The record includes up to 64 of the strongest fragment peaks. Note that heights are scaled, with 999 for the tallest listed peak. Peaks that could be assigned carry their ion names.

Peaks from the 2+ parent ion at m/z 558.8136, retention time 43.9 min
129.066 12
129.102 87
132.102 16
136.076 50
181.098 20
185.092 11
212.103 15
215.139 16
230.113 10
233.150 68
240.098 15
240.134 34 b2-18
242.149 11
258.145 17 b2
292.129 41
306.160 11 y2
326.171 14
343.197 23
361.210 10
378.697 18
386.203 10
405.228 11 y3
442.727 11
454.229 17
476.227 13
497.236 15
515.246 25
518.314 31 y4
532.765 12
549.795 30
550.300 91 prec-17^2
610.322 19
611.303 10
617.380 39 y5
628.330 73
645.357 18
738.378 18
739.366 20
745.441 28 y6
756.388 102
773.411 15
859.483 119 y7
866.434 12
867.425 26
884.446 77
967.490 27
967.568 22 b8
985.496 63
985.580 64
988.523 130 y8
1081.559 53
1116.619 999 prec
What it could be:
1. KENQVIVRM (confident, 99%)
Modifications: none
Molecular formula: C47H85N15O14S
Share of listed intensity explained: 57%
Bonds covered: 8 of 8
Protein: Epithelial splicing regulatory protein 1 (ESRP1, Q6NXG1)
Position in protein: 322-330
Species: Homo sapiens
Precursor neutral mass: 1115.613 Da
Further peaks fit a co-eluting peptide: KEQELQQTL [z=2] - y1 at 132.102 | y2 at 233.150 | y3 at 361.210 | b3 at 386.203 | b4 at 515.246 | b5 at 628.330 | b6 at 756.388 | b7 at 884.446 | b8 at 985.496

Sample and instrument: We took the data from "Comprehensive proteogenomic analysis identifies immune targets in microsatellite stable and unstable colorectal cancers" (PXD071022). The sample analysed here came from Homo sapiens. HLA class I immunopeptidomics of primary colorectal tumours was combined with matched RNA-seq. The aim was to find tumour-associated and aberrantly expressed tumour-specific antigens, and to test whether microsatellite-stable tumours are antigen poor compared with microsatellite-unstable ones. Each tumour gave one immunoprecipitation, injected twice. Experimental condition: material: primary tumor tissue (sigmoid colon); clinical group: colon adenocarcinoma; extract: HLA class I peptides (W6/32 immunoprecipitation). No protease digestion was performed before the peptides were measured. Measurements were performed with Orbitrap Ascend as the instrument.